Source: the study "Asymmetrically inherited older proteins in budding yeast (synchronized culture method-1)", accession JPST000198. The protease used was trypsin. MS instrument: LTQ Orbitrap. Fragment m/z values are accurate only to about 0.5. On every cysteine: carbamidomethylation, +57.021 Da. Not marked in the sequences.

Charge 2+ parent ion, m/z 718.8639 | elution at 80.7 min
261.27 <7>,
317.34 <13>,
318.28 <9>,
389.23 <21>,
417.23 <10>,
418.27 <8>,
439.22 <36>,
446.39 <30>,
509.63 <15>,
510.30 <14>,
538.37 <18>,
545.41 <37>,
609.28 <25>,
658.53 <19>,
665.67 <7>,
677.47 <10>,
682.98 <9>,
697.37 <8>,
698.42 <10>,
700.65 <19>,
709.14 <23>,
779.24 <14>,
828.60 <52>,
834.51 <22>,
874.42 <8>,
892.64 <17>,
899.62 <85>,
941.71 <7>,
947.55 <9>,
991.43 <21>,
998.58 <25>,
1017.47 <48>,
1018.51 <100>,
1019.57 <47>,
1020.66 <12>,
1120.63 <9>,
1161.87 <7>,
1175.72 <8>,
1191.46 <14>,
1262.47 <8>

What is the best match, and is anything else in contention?
CDYVALGLVEAAR [near certain]

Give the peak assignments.
y3	317.34
b3	439.22
y4	446.39
a4	510.30
b4	538.37
y5	545.41
b5	609.28
y6	658.53
y7-NH3	698.42
b7	779.24
y8	828.60
b8-H2O	874.42
b8	892.64
y9	899.62
b9	991.43
y10	998.58
b10	1120.63
y11	1161.87
b11	1191.46
b12	1262.47

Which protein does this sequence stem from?
Succinate--CoA ligase [ADP-forming] subunit beta, mitochondrial (LSC2, P53312), residues 365 to 377.

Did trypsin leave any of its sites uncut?
No, none.

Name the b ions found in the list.
b3, b4, b5, b7, b8, b9, b10, b11 and b12.